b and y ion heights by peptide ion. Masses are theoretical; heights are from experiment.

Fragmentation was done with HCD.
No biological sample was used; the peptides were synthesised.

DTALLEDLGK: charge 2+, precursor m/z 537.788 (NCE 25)
Peak: 147.113 / 1 [y1]
Peak: 204.134 / 8 [y2]
Peak: 217.082 / 32 [b2]
Peak: 288.119 / 46 [b3]
Peak: 317.218 / 6 [y3]
Peak: 337.690 / 1 [y6^2]
Peak: 394.232 / 4 [y7^2]
Peak: 401.203 / 23 [b4]
Peak: 429.750 / 5 [y8^2]
Peak: 432.245 / 9 [y4]
Peak: 480.274 / 2 [y9^2]
Peak: 514.287 / 7 [b5]
Peak: 561.288 / 42 [y5]
Peak: 643.330 / 1 [b6]
Peak: 674.372 / 100 [y6]
Peak: 787.456 / 60 [y7]
Peak: 858.493 / 64 [y8]

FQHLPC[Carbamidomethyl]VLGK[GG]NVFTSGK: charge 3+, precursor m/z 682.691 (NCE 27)
Peak: 147.113 / 18 [y1]
Peak: 204.134 / 17 [y2]
Peak: 276.134 / 34 [b2]
Peak: 291.166 / 28 [y3]
Peak: 392.184 / 19 [b6^2]
Peak: 392.214 / 18 [y4]
Peak: 413.193 / 57 [b3]
Peak: 441.718 / 20 [b7^2]
Peak: 497.769 / 15 [y8^2]
Peak: 526.277 / 94 [b4]
Peak: 526.771 / 19 [b9^2]
Peak: 539.282 / 54 [y5]
Peak: 582.822 / 31 [y10^2]
Peak: 632.356 / 8 [y11^2]
Peak: 638.351 / 24 [y6]
Peak: 647.840 / 10 [b10^2]
Peak: 704.861 / 5 [b11^2]
Peak: 712.372 / 6 [y12^2]
Peak: 752.394 / 71 [y7]
Peak: 754.396 / 14 [b12^2]
Peak: 760.898 / 100 [y13^2]
Peak: 783.361 / 20 [b6]
Peak: 817.440 / 40 [y14^2]
Peak: 878.454 / 7 [b14^2]
Peak: 882.429 / 51 [b7]
Peak: 885.970 / 89 [y15^2]
Peak: 994.532 / 20 [y8]
Peak: 995.513 / 37 [b8]
Peak: 1051.553 / 99 [y9]
Peak: 1052.535 / 56 [b9]
Peak: 1164.637 / 32 [y10]
Peak: 1520.789 / 15 [y13]

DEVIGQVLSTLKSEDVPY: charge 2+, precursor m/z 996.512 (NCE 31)
Peak: 245.077 / 15 [b2]
Peak: 279.134 / 100 [y2]
Peak: 344.145 / 18 [b3]
Peak: 457.229 / 4 [b4]
Peak: 514.251 / 2 [b5]
Peak: 642.309 / 4 [b6]
Peak: 741.378 / 9 [b7]
Peak: 837.399 / 2 [y7]
Peak: 854.462 / 4 [b8]
Peak: 941.494 / 1 [b9]
Peak: 1251.647 / 1 [y11]
Peak: 1370.753 / 2 [b13]
Peak: 1535.795 / 1 [y14]
Peak: 1614.822 / 3 [b15]
Peak: 1713.891 / 2 [b16]

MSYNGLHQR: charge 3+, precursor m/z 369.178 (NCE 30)
Peak: 175.119 / 54 [y1]
Peak: 219.080 / 3 [b2]
Peak: 220.622 / 24 [y3^2]
Peak: 277.164 / 3 [y4^2]
Peak: 303.178 / 37 [y2]
Peak: 305.675 / 17 [y5^2]
Peak: 362.696 / 29 [y6^2]
Peak: 440.236 / 73 [y3]
Peak: 444.228 / 18 [y7^2]
Peak: 487.744 / 13 [y8^2]
Peak: 553.320 / 21 [y4]
Peak: 610.342 / 78 [y5]
Peak: 724.385 / 100 [y6]

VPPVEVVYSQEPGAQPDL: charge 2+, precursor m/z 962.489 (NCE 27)
Peak: 132.102 / 1 [y1]
Peak: 197.128 / 21 [b2]
Peak: 247.129 / 12 [y2]
Peak: 294.181 / 4 [b3]
Peak: 344.182 / 100 [y3]
Peak: 393.250 / 5 [b4]
Peak: 472.240 / 42 [y4]
Peak: 522.292 / 15 [b5]
Peak: 543.277 / 5 [y5]
Peak: 600.299 / 5 [y6]
Peak: 621.361 / 23 [b6]
Peak: 697.352 / 36 [y7]
Peak: 720.429 / 15 [b7]
Peak: 826.394 / 3 [y8]
Peak: 883.492 / 13 [b8]
Peak: 954.453 / 6 [y9]
Peak: 970.524 / 3 [b9]
Peak: 1041.485 / 8 [y10]
Peak: 1098.583 / 7 [b10]
Peak: 1204.548 / 3 [y11]
Peak: 1227.626 / 34 [b11]
Peak: 1303.616 / 6 [y12]
Peak: 1324.678 / 2 [b12]
Peak: 1381.700 / 6 [b13]
Peak: 1452.737 / 18 [b14]
Peak: 1531.728 / 2 [y14]
Peak: 1580.796 / 12 [b15]
Peak: 1727.849 / 2 [y16]

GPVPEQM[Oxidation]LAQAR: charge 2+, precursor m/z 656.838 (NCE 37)
Peak: 155.081 / 100 [b2]
Peak: 175.119 / 9 [y1]
Peak: 246.156 / 7 [y2]
Peak: 254.150 / 8 [b3]
Peak: 374.215 / 11 [y3]
Peak: 417.219 / 2 [y7^2]
Peak: 445.252 / 22 [y4]
Peak: 530.266 / 33 [y9^2]
Peak: 558.336 / 20 [y5]
Peak: 705.371 / 9 [y6]
Peak: 833.430 / 14 [y7]
Peak: 962.472 / 9 [y8]
Peak: 1059.525 / 19 [y9]

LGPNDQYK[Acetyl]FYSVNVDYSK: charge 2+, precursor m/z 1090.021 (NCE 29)
Peak: 147.113 / 20 [y1]
Peak: 171.113 / 2 [b2]
Peak: 234.145 / 59 [y2]
Peak: 382.208 / 14 [b4]
Peak: 397.208 / 66 [y3]
Peak: 497.235 / 40 [b5]
Peak: 512.235 / 99 [y4]
Peak: 611.304 / 38 [y5]
Peak: 625.294 / 16 [b6]
Peak: 678.317 / 10 [b11^2]
Peak: 725.346 / 100 [y6]
Peak: 788.357 / 26 [b7]
Peak: 824.415 / 35 [y7]
Peak: 834.407 / 2 [b14^2]
Peak: 911.447 / 100 [y8]
Peak: 958.463 / 21 [b8]
Peak: 1004.968 / 25 [y16^2]
Peak: 1033.479 / 9 [y17^2]
Peak: 1074.510 / 88 [y9]
Peak: 1105.531 / 12 [b9]
Peak: 1221.579 / 98 [y10]
Peak: 1268.595 / 12 [b10]
Peak: 1355.627 / 2 [b11]
Peak: 1391.684 / 61 [y11]
Peak: 1554.747 / 34 [y12]
Peak: 1682.806 / 7 [y13]
Peak: 1797.833 / 3 [y14]

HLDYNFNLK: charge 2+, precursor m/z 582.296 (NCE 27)
Peak: 147.113 / 18 [y1]
Peak: 251.150 / 66 [b2]
Peak: 260.197 / 13 [y2]
Peak: 366.177 / 12 [b3]
Peak: 374.240 / 9 [y3]
Peak: 395.680 / 4 [b6^2]
Peak: 452.701 / 3 [b7^2]
Peak: 509.243 / 3 [b8^2]
Peak: 521.308 / 4 [y4]
Peak: 529.241 / 5 [b4]
Peak: 635.351 / 6 [y5]
Peak: 643.283 / 15 [b5]
Peak: 790.352 / 16 [b6]
Peak: 798.414 / 18 [y6]
Peak: 904.395 / 31 [b7]
Peak: 913.441 / 100 [y7]
Peak: 1017.479 / 16 [b8]
Peak: 1026.526 / 52 [y8]

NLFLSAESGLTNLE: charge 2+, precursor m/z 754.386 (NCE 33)
Peak: 148.060 / 33 [y1]
Peak: 228.134 / 74 [b2]
Peak: 261.145 / 45 [y2]
Peak: 375.203 / 100 [b3]
Peak: 476.235 / 8 [y4]
Peak: 488.287 / 15 [b4]
Peak: 575.319 / 4 [b5]
Peak: 646.356 / 5 [b6]
Peak: 733.373 / 4 [y7]
Peak: 775.398 / 12 [b7]
Peak: 862.430 / 8 [b8]
Peak: 919.452 / 10 [b9]
Peak: 1032.536 / 6 [b10]
Peak: 1133.584 / 8 [b11]

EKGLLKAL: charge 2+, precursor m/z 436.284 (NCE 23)
Peak: 132.102 / 55 [y1]
Peak: 203.139 / 34 [y2]
Peak: 258.145 / 9 [b2]
Peak: 331.234 / 21 [y3]
Peak: 370.737 / 23 [b7^2]
Peak: 371.763 / 26 [y7^2]
Peak: 428.250 / 9 [b4]
Peak: 444.318 / 29 [y4]
Peak: 541.334 / 8 [b5]
Peak: 557.402 / 6 [y5]
Peak: 614.424 / 100 [y6]
Peak: 669.429 / 21 [b6]
Peak: 740.466 / 25 [b7]

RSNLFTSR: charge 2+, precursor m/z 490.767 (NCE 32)
Peak: 175.119 / 100 [y1]
Peak: 244.140 / 4 [b2]
Peak: 262.151 / 12 [y2]
Peak: 309.672 / 3 [b5^2]
Peak: 358.183 / 11 [b3]
Peak: 360.195 / 4 [b6^2]
Peak: 363.199 / 10 [y3]
Peak: 471.267 / 46 [b4]
Peak: 510.267 / 17 [y4]
Peak: 618.336 / 50 [b5]
Peak: 623.351 / 12 [y5]
Peak: 719.383 / 36 [b6]
Peak: 737.394 / 33 [y6]
Peak: 806.416 / 33 [b7]
Peak: 824.426 / 82 [y7]